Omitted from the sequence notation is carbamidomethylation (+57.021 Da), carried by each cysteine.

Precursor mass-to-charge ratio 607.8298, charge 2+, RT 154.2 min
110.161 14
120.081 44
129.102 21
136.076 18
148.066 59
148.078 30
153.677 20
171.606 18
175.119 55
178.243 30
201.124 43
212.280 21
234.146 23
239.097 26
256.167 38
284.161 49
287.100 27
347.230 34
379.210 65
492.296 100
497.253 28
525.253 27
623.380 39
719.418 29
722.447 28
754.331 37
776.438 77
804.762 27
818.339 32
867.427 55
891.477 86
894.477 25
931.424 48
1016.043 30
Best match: (pyro)-QVLDGNILGFR
Est. probability: 0.99
PTMs: cyclisation to pyroglutamate on the N-terminus | Calculated mass: 1213.6455 Da | Mass error: -0.4 ppm | Bond coverage: 6 of 10 | Observed mass: 1213.645 Da | Order not shown by the fragments: Q1-L3, N6-I7, G9-F10
Identified fragments: 120.081 = imm F | 175.119 = y1 | 287.100 = int. DGN | 379.210 = y3 | 492.296 = y4 | 719.418 = y6 | 776.438 = y7 | 891.477 = y8

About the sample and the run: Derived from Caenorhabditis elegans. Conditions of this sample: material: whole body; genotype: wild type; treatment: Escherichia coli OP50 (control); time: 12 h post L4 (young adult); medium: peptone-free medium plates. Proteolysis: trypsin. Fragment spectra were generated by HCD and measured on Orbitrap Fusion Lumos.